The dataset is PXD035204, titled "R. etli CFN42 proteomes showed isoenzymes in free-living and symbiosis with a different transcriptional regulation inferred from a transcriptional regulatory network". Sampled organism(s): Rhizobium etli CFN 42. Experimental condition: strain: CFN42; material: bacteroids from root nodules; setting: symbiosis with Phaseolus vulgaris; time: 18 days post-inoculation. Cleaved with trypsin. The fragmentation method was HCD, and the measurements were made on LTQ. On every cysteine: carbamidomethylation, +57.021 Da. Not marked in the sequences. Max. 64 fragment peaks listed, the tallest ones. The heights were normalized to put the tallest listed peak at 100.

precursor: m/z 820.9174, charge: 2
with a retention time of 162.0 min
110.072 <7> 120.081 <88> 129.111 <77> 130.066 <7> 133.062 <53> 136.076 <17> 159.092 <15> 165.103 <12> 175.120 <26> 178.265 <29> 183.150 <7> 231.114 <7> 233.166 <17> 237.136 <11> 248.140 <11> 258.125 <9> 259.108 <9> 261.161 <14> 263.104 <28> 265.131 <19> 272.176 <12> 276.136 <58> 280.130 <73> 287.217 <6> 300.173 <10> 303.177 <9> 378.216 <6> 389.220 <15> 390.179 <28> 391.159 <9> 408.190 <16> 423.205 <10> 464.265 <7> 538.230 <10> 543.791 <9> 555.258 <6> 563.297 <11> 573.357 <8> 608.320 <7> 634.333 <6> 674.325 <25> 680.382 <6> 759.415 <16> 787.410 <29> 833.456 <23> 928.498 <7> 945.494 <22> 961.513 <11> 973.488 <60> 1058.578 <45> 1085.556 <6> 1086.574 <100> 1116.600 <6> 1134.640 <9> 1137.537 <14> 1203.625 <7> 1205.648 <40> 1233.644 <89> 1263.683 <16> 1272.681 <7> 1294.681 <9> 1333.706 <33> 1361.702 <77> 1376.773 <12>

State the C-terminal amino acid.
N = asparagine.

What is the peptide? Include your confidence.
GTSTGNRIWLFQFN
Reliability: near certain

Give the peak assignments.
133.062 is y(1); 280.130 is y(2); 408.190 is y(3); 555.258 is y(4); 1294.681 is y(10); 674.325 is b(7); 787.410 is b(8); 973.488 is b(9); 1086.574 is b(10); 543.791 is b(10)^2; 1233.644 is b(11); 1361.702 is b(12); 263.104 is y(2)-NH3; 390.179 is y(3)-H2O; 391.159 is y(3)-NH3; 538.230 is y(4)-NH3; 608.320 is b(11)-H2O^2; 759.415 is a(8); 945.494 is a(9); 1058.578 is a(10); 1205.648 is a(11); 1333.706 is a(12); 233.166 is int LF-CO; 248.140 is int FQ-CO; 261.161 is int LF; 272.176 is int IW-CO; 276.136 is int FQ; 300.173 is int IW; 389.220 is int LFQ; 423.205 is int FQF; 120.081 is imm. F; 159.092 is imm. W

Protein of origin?
Hypothetical conserved protein (RHE_PA00136, Q2K2M2), residues 112 to 125.

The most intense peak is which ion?
For m/z 1086.574, the assignment is b(10): the first 10 residues (GTSTGNRIWL), charge 1+.

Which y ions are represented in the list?
y1, y2, y3, y4 and y10.

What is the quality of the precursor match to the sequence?
From the calculated m/z, 820.9126, an error of +5.8 ppm follows.